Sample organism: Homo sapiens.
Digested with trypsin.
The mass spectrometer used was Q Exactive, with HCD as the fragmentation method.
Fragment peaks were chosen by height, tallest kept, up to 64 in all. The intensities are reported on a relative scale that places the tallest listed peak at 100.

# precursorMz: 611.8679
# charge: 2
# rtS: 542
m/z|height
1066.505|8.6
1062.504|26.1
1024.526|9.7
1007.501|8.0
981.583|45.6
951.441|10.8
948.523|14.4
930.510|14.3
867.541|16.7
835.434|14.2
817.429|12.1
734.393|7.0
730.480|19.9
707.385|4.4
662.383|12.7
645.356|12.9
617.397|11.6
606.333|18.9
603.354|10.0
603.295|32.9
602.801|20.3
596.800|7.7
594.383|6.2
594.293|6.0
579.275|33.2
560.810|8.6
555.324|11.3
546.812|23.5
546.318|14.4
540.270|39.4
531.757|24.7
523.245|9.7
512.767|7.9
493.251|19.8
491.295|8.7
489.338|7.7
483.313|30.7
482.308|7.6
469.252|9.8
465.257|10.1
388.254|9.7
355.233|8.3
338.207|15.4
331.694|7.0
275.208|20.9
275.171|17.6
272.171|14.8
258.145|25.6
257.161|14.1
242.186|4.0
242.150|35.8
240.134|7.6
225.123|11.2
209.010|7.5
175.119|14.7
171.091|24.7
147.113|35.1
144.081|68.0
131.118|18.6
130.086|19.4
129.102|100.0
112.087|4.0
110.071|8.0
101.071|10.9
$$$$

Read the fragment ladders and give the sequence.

A precursor at m/z 611.8679 with charge 2+ means a neutral mass of 1221.721 Da.

Series: y; read from: C-terminus; start: water plus a proton (19.018):
y1 147.113: +128.095 = K
y2 275.208: +128.095 = K
y4 489.338: +214.130 = a mass that would fit L/I + T
y5 617.397: +128.059 = Q
y6 730.480: +113.083 = L/I
y7 867.541: +137.061 = H
y8 981.583: +114.042 = N
From the last y ion up to MH+: 241.15 = a mass that would fit L/I + Q

b-ion series, N-terminus onward, starting at 1.007 (a proton):
b2 242.150: +241.143 = a mass that would fit L/I + Q
b4 493.251: +251.101 = a mass that would fit H + N
b5 606.333: +113.082 = L/I
b6 734.393: +128.060 = Q
b7 835.434: +101.041 = T
b8 948.523: +113.089 = L/I
Last b -> MH+ - H2O (whole peptide): 256.19 = maybe K + K

Sequence with mass gaps: {241.143}NHLQTLKK. L stands for leucine or isoleucine, which have the same mass.

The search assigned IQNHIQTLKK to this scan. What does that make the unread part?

- IQ: calculated 241.143, observed 241.143
Its calculated mass is 1221.719 Da, and the precursor gives 1221.721.

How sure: very high
Fragment annotation:
147.113: y1
275.208: y2
489.338: y4
617.397: y5
730.480: y6
867.541: y7
981.583: y8
491.295: y8++
555.324: y9++
242.150: b2
493.251: b4
606.333: b5
734.393: b6
835.434: b7
948.523: b8
129.102: y1-H2O
130.086: y1-NH3
546.318: y9-H2O++
546.812: y9-NH3++
225.123: b2-NH3
817.429: b7-H2O
930.510: b8-H2O
465.257: a4
603.354: prec-NH3++
101.071: immonium Q
110.071: immonium H